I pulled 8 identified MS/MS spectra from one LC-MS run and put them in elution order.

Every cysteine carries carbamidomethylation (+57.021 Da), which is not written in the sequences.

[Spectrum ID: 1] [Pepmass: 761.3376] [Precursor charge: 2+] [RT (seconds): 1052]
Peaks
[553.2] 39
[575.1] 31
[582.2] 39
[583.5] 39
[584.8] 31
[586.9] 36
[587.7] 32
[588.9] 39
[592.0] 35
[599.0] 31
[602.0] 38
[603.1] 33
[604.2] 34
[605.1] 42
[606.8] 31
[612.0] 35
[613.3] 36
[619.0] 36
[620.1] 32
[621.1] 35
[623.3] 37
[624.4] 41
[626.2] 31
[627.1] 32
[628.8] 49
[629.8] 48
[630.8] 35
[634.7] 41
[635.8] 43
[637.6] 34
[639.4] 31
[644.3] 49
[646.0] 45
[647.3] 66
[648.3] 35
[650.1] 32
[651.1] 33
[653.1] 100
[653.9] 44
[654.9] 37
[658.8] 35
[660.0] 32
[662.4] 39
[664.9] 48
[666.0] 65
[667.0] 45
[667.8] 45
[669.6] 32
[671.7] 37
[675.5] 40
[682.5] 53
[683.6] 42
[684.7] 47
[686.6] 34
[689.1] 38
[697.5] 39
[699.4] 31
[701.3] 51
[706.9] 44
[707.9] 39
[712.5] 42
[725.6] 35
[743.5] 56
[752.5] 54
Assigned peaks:
ion	m/z
parent-18^2	752.5
Candidates:
1) TDHEHSPDRNDAK, 0.90
Calculated monoisotopic mass: 1520.6604 Da
Intensity explained: 2%
Bonds covered: 0 of 12
Observed mass: 1520.661 Da

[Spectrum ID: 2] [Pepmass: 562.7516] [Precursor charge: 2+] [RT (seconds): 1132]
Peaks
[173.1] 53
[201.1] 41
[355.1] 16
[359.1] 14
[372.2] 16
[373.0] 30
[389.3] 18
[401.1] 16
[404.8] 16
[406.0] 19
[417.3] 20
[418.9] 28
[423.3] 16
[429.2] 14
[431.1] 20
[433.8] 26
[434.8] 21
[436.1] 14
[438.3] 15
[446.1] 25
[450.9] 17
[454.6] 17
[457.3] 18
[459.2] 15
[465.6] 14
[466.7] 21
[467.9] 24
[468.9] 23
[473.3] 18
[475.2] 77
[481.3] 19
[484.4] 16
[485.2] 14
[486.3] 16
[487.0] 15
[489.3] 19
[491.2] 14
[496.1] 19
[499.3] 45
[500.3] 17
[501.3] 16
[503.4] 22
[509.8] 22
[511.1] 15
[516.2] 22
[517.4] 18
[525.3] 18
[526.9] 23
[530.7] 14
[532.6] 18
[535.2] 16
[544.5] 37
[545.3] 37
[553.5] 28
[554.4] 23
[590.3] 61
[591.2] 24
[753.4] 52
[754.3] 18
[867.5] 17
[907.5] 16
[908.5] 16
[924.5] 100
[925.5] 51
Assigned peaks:
ion	m/z
a2	173.1
b2	201.1
b4-17	355.1
b4	372.2
y3	389.3
y4-17	486.3
y4	503.4
b5	535.2
y5	590.3
y5 M+1	591.2
y6	753.4
y6 M+1	754.3
y7	867.5
y8-17	907.5
y8	924.5
y8 M+1	925.5
Candidates:
1) AEGNYSNNQK, 0.99
Calculated monoisotopic mass: 1123.4894 Da
Intensity explained: 34%
Bonds covered: 6 of 9
Observed mass: 1123.489 Da

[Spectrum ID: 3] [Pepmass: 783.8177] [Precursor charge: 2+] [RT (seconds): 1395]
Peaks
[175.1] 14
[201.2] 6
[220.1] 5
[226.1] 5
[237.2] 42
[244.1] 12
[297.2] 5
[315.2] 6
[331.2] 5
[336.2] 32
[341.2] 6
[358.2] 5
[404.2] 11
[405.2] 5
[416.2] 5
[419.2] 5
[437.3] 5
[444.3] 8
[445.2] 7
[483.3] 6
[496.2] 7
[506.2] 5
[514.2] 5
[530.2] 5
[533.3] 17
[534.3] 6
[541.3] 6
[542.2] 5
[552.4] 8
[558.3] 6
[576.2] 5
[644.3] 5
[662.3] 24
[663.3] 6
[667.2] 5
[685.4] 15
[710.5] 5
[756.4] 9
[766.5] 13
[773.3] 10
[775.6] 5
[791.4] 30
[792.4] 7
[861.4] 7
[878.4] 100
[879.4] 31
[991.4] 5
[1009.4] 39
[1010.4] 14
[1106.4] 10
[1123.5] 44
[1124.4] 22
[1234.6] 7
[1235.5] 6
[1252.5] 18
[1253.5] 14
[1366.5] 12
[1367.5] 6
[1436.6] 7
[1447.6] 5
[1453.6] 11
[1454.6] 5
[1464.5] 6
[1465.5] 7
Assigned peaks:
ion	m/z
y1	175.1
b2	201.2
b3-18	297.2
b3	315.2
y3	404.2
a4	416.2
b4	444.3
y8-18^2	496.2
y4	533.3
y4 M+1	534.3
b5-17	541.3
b5	558.3
y5-18	644.3
y5	662.3
y5 M+1	663.3
y6-18	773.3
y6	791.4
y6 M+1	792.4
y7-17	861.4
y7	878.4
y7 M+1	879.4
y8-18	991.4
y8	1009.4
y8 M+1	1010.4
y9-17	1106.4
y9	1123.5
y9 M+1	1124.4
y10-18	1234.6
y10	1252.5
y10 M+1	1253.5
y11	1366.5
y11 M+1	1367.5
y12-17	1436.6
y12	1453.6
y12 M+1	1454.6
Candidates:
1) LSNENMSEEENDR, 0.99
Calculated monoisotopic mass: 1565.6264 Da
Intensity explained: 68%
Bonds covered: 11 of 12
Observed mass: 1565.621 Da

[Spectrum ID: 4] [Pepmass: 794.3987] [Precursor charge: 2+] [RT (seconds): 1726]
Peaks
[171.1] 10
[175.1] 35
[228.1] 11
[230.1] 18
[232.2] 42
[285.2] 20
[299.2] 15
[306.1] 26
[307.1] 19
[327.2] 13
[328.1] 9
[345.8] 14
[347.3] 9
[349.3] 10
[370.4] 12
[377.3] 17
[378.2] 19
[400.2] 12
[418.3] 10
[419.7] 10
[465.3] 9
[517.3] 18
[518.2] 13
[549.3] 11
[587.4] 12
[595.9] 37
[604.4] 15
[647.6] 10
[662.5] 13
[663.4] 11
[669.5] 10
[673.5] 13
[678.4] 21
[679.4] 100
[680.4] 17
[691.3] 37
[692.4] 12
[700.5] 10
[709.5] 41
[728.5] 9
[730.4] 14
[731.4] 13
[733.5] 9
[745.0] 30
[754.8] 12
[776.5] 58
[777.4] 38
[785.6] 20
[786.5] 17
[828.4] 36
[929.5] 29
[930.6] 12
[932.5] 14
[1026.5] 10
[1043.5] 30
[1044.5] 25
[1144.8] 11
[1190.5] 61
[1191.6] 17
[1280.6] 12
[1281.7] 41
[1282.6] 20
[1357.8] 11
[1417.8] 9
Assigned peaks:
ion	m/z
b2	171.1
y1	175.1
b3	228.1
y2	232.2
b4	285.2
y3	347.3
y4-18	400.2
y4	418.3
y9^2	465.3
y5	517.3
y11^2	595.9
y6	604.4
y7	691.3
y7 M+1	692.4
y14^2	709.5
y15^2	745.0
parent-18^2	785.6
y8	828.4
y9	929.5
y9 M+1	930.6
y10-17	1026.5
y10	1043.5
y11	1190.5
y11 M+1	1191.6
Candidates:
1) VAGGIFNTHSSVADGR, 0.99
Calculated monoisotopic mass: 1586.7801 Da
Intensity explained: 43%
Bonds covered: 15 of 15
Observed mass: 1586.783 Da

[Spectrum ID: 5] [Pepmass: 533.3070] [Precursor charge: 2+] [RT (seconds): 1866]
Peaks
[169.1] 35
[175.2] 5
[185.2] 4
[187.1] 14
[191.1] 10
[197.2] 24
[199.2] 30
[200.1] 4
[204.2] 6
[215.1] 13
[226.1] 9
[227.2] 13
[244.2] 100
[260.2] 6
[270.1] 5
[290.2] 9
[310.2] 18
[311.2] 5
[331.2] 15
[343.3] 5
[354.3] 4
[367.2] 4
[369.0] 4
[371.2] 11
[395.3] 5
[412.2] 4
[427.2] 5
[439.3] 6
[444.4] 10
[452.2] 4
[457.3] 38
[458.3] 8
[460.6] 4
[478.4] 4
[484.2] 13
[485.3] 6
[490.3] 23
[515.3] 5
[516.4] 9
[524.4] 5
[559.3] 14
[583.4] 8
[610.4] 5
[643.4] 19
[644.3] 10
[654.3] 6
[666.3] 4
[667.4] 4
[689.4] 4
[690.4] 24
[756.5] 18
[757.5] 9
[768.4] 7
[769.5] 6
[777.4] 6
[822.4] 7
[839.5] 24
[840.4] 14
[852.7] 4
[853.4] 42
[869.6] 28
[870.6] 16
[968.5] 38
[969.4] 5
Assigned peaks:
ion	m/z
a2	199.2
b2	227.2
y3-17	354.3
y3	371.2
b4-17	395.3
b4	412.2
y4	484.2
parent-18^2	524.4
y5	583.4
y6	654.3
y7	768.4
y8-17	822.4
y8	839.5
y8 M+1	840.4
Candidates:
1) LIANAVLTNH, 0.90
Calculated monoisotopic mass: 1064.5978 Da
Intensity explained: 18%
Bonds covered: 6 of 9
Observed mass: 1064.599 Da

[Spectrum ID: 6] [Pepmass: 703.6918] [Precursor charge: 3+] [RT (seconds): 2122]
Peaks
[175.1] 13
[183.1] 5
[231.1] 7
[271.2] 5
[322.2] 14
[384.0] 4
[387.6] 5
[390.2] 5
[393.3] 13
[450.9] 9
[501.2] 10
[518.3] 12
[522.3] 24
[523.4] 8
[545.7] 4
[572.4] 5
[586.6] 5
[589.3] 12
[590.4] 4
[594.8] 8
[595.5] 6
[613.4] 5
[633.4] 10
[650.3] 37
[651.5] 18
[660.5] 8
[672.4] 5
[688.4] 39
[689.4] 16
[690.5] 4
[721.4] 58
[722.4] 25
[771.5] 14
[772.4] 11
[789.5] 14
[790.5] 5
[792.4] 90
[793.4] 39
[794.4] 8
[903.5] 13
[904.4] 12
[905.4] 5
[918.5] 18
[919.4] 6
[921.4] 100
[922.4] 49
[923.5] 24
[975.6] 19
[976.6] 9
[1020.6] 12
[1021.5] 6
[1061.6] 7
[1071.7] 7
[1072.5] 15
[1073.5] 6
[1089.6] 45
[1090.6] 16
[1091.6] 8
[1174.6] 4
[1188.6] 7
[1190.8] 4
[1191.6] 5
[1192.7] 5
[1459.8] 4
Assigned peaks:
ion	m/z
y1	175.1
y2	322.2
y3	393.3
b8-18^2	450.9
b4-17	501.2
b4	518.3
y4	522.3
y4 M+1	523.4
b5-17	572.4
b5	589.3
b5 M+1	590.4
b11^2	594.8
y5-17	633.4
y5	650.3
y5 M+1	651.5
a6 or y12^2	660.5
b6	688.4
b6 M+1	689.4
y6	721.4
y6 M+1	722.4
b7-18	771.5
b7	789.5
b7 M+1	790.5
y7	792.4
y7 M+1	793.4
y8-18	903.5
b8	918.5
b8 M+1	919.4
y8	921.4
y8 M+1	922.4
b9	975.6
b9 M+1	976.6
y9	1020.6
y9 M+1	1021.5
b10-17	1072.5
b10-17 M+1	1073.5
b10	1089.6
b10 M+1	1090.6
y11-17	1174.6
b11	1188.6
y11	1191.6
y11 M+1	1192.7
b14	1459.8
Candidates:
1) KFELAVTEGNVEAAQEAFR, 0.99
Calculated monoisotopic mass: 2108.0538 Da
Intensity explained: 85%
Bonds covered: 15 of 18
Observed mass: 2108.054 Da

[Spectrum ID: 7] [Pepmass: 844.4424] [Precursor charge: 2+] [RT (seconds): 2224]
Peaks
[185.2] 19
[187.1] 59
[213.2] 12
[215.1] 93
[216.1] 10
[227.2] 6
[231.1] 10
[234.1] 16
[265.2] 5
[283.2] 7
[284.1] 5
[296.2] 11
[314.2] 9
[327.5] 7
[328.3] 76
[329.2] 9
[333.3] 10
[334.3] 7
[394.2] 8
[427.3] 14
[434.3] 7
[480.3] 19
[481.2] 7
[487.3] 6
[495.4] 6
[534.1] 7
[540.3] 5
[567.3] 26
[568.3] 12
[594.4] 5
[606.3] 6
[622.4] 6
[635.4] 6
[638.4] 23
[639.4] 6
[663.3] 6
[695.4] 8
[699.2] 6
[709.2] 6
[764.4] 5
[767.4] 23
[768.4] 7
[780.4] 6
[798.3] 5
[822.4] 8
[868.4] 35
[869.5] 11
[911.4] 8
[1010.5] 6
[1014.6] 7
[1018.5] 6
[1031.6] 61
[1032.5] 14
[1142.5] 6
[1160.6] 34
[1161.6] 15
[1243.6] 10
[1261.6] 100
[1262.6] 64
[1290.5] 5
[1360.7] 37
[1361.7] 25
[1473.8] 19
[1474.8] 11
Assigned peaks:
ion	m/z
a2	187.1
b2	215.1
y2	234.1
b3	328.3
y3	333.3
b4	427.3
y4	480.3
y4 M+1	481.2
y5	567.3
y5 M+1	568.3
y11-18^2	622.4
y6	638.4
y7	767.4
y7 M+1	768.4
y8	868.4
y8 M+1	869.5
y9-17	1014.6
y9	1031.6
y10-18	1142.5
y10	1160.6
y10 M+1	1161.6
y11-18	1243.6
y11	1261.6
y11 M+1	1262.6
y12	1360.7
y12 M+1	1361.7
y13	1473.8
y13 M+1	1474.8
Candidates:
1) TLLVTEYTEASFVSK, 0.99
Calculated monoisotopic mass: 1686.8716 Da
Intensity explained: 75%
Bonds covered: 12 of 14
Observed mass: 1686.870 Da

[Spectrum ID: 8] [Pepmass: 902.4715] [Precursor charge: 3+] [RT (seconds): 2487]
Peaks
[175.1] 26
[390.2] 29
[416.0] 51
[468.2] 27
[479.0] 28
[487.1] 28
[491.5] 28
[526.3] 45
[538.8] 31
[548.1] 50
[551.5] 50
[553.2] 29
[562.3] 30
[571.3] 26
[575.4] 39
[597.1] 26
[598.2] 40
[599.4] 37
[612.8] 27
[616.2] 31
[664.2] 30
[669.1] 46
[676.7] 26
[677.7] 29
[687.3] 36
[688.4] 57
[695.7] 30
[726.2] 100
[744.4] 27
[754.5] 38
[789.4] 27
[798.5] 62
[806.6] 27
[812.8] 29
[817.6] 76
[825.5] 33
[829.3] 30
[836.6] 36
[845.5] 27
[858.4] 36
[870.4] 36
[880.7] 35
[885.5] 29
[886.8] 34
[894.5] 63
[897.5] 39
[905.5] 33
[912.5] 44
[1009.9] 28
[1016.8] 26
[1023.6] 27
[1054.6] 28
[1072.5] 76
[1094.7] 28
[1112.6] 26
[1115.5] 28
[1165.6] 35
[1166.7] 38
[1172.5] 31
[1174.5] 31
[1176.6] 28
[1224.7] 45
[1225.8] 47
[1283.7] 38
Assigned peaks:
ion	m/z
y11^2	612.8
b5	616.2
y7	798.5
y15^2	817.6
b7	858.4
b9-18	1054.6
b9	1072.5
y11	1224.7
b11	1283.7
Candidates:
1) ENEKDLEDVPNVVLEALHIQSVSK, 0.90
Calculated monoisotopic mass: 2704.3919 Da
Intensity explained: 18%
Bonds covered: 6 of 23
Observed mass: 2704.393 Da

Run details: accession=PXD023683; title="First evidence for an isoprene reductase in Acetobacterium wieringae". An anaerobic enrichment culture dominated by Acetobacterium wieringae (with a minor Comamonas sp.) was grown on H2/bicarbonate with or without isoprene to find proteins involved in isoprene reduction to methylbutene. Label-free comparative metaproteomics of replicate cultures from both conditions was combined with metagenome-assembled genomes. Sample conditions: organism: enrichment culture (Acetobacterium wieringae and Comamonas sp.); material: cells; medium: H2/bicarbonate minimal medium; treatment: isoprene; time: 10 days. Cleaved with trypsin. Instrument used: Orbitrap Fusion Lumos. Fragmentation used: HCD. Fragment masses are of low resolution, good to about 0.5 m/z.